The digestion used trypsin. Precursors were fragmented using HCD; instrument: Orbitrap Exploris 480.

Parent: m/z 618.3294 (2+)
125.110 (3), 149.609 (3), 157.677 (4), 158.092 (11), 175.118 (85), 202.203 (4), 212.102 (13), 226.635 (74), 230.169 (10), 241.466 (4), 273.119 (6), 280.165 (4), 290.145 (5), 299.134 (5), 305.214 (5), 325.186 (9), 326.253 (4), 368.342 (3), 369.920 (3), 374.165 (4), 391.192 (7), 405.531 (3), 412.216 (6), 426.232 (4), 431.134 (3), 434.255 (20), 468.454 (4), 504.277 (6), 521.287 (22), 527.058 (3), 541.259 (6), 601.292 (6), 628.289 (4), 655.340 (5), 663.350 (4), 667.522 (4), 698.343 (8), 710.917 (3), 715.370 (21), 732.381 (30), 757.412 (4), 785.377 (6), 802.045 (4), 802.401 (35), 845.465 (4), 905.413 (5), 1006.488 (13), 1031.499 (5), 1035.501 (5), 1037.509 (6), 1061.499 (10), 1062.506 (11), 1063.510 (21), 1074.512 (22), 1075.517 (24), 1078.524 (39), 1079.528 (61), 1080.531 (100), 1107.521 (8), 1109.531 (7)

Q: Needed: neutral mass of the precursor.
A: Subtract 1.00728 from the m/z and multiply the result by 2: 1234.644 Da.

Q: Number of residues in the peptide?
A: 8 residues long.

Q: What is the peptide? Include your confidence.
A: [TMTpro]-ESPNITDR (confidence 99%)

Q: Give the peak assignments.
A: 175.118 (y1), 802.401 (y7), 732.381 (b4), 521.287 (b2), 715.370 (y6), 434.255 (b1), 158.092 (y1-NH3), 325.186 (internal PNI), 698.343 (y6-NH3), 391.192 (y3), 504.277 (y4), 273.119 (y2-NH3), 785.377 (y7-NH3), 412.216 (internal SPNI), 601.292 (y5-NH3), 541.259 (internal PNITD), 299.134 (internal SPN), 305.214 (intact tag), 290.145 (y2), 426.232 (internal PNIT), 845.465 (b5), 374.165 (y3-NH3)

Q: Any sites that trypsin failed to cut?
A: Missed sites: 0.

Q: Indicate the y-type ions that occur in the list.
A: y1, y2, y3, y4, y6 and y7.

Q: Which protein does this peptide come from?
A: Isoleucine--tRNA ligase, cytoplasmic (Iars1, Q8BU30), residues 687 to 694.